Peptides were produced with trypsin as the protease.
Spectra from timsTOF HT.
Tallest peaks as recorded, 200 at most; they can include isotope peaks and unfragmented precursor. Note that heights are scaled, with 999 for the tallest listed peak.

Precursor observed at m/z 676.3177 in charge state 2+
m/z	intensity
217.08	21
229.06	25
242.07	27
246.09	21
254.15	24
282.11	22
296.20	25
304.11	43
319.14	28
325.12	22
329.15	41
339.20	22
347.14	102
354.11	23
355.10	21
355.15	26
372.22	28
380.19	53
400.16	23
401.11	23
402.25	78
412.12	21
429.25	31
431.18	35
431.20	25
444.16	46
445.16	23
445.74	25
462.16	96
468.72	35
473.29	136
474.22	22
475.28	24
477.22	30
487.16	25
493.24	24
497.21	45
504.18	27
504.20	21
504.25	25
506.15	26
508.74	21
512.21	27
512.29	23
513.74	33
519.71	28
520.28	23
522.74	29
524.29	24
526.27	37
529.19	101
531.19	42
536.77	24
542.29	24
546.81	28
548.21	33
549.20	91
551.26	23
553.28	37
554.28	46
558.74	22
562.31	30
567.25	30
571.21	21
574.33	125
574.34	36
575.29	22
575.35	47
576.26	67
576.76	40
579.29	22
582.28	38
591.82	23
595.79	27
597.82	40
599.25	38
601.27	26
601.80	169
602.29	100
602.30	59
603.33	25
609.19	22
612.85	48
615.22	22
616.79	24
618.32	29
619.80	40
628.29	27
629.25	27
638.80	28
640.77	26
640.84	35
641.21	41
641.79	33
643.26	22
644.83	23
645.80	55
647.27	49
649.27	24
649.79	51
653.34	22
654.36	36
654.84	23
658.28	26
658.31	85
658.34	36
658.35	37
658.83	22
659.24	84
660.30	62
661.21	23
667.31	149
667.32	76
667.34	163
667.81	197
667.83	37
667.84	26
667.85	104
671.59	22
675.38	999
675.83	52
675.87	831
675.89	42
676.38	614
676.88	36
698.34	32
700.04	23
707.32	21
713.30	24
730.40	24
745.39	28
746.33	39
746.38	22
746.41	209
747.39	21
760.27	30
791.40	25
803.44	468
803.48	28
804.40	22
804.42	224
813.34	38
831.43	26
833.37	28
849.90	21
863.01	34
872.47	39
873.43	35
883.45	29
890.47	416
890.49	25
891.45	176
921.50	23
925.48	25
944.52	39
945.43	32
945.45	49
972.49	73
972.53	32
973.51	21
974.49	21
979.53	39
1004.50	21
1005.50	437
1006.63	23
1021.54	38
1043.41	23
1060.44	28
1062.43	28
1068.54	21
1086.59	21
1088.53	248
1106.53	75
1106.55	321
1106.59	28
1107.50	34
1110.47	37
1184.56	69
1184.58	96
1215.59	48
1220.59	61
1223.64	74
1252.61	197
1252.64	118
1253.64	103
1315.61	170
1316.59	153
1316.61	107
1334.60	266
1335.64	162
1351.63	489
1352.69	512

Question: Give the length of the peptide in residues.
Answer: 13 residues in total.

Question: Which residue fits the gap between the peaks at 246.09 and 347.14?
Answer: Observed 101.05, residue mass 101.05, matched to threonine (T).

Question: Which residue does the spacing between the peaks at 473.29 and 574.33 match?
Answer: The gap comes to 101.04. The residue that fits is threonine (T), residue mass 101.05.

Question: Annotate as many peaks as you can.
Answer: 402.25 [y3 +QVR], 473.29 [y4 +A], 574.33 [y5 +T], 746.41 [y7 +AT], 803.44 [y8 +G], 890.47 [y9 +S], 445.74 [y9^2+], 1005.50 [y10 +N[+0.9840]], 1106.55 [y11 +T], 1220.59 [y12 +N], 246.09 [b2 +MN], 347.14 [b3 +T], 462.16 [b4 +N[+0.9840]], 549.20 [b5 +S], 658.35 [y6-17], 872.47 [y9-18], 1088.53 [y11-18], 601.80 [y12-18^2+], 602.29 [y12-17^2+], 229.06 [b2-17], 444.16 [b4-18], 531.19 [b5-18], 659.24 [b7-18], 1060.44 [b11-18], 319.14 [a3], 667.31 [prec-18^2+], 667.81 [prec-17^2+], 1351.63 [prec], 217.08 [internal TN[+0.9840]], 445.16 [b4-18 iso1], 602.30 [y12-18^2+ iso1]

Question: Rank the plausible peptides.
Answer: MNTN[+0.9840]SGATTAQVR - secure

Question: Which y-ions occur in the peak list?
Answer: y3, y4, y5, y7, y8, y9, y10, y11 and y12.

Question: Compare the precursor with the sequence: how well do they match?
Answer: A theoretical m/z of 676.3172 puts the error at +0.8 ppm.

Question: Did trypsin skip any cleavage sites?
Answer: No missed sites.

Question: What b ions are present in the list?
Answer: b2, b3, b4 and b5.